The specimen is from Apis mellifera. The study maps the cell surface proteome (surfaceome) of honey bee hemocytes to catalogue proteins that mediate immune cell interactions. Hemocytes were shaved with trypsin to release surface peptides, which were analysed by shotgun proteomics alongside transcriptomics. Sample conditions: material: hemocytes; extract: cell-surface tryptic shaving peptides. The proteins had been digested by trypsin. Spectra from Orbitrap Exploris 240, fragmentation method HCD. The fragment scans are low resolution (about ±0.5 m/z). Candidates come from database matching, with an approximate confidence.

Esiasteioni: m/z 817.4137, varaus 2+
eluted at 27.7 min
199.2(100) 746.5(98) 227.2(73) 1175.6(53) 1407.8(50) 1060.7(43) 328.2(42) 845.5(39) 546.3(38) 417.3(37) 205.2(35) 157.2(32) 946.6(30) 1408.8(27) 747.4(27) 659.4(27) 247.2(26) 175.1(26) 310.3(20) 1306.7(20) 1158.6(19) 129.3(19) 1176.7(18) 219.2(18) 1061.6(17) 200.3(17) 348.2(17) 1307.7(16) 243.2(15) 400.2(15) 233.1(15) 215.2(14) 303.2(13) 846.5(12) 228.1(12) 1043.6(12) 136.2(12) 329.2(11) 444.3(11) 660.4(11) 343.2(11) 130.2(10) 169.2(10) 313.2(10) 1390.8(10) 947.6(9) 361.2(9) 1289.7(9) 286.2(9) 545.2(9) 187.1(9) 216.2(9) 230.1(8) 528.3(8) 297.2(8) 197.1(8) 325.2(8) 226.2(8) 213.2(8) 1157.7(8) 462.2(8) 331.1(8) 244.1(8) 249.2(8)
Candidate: LITMDNTVSIENQR, 99%
Mods: none | Calculated mass: 1632.8141 Da | Precursor error: -0.8 ppm | Intensity explained: 69% | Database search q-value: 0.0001 | Source protein: Leucine-rich repeat-containing protein DDB_G0290503 (LOC113219404, A0A7M7SSA8) | Location: 116-129 | Neutral mass: 1632.813 Da | Order not fixed by the main ion series: none
Assignments:
199.2(100)(a2) 746.5(98)(y6) 227.2(73)(b2) 1175.6(53)(y10) 1407.8(50)(y12) 1060.7(43)(y9) 328.2(42)(b3) 845.5(39)(y7) 546.3(38)(y4) 417.3(37)(y3) 205.2(35)(?) 157.2(32)(y1-H2O) 946.6(30)(y8) 1408.8(27)(y12 isotope) 747.4(27)(y6 isotope) 659.4(27)(y5) 247.2(26)(?) 175.1(26)(y1) 310.3(20)(b3-H2O) 1306.7(20)(y11) 1158.6(19)(y10-NH3) 129.3(19)(?) 1176.7(18)(y10 isotope) 219.2(18)(?) 1061.6(17)(y9 isotope) 200.3(17)(?) 348.2(17)(?) 1307.7(16)(y11 isotope) 243.2(15)(?) 400.2(15)(y3-NH3) 233.1(15)(?) 215.2(14)(?) 303.2(13)(y2) 846.5(12)(y7 isotope) 228.1(12)(?) 1043.6(12)(y9-NH3) 136.2(12)(?) 329.2(11)(?) 444.3(11)(?) 660.4(11)(?) 343.2(11)(?) 130.2(10)(?) 169.2(10)(?) 313.2(10)(?) 1390.8(10)(?) 947.6(9)(y8 isotope) 361.2(9)(?) 1289.7(9)(?) 286.2(9)(y2-NH3) 545.2(9)(?) 187.1(9)(?) 216.2(9)(?) 230.1(8)(?) 528.3(8)(y4-H2O) 297.2(8)(?) 197.1(8)(?) 325.2(8)(?) 226.2(8)(?) 213.2(8)(?) 1157.7(8)(?) 462.2(8)(?) 331.1(8)(?) 244.1(8)(?) 249.2(8)(?)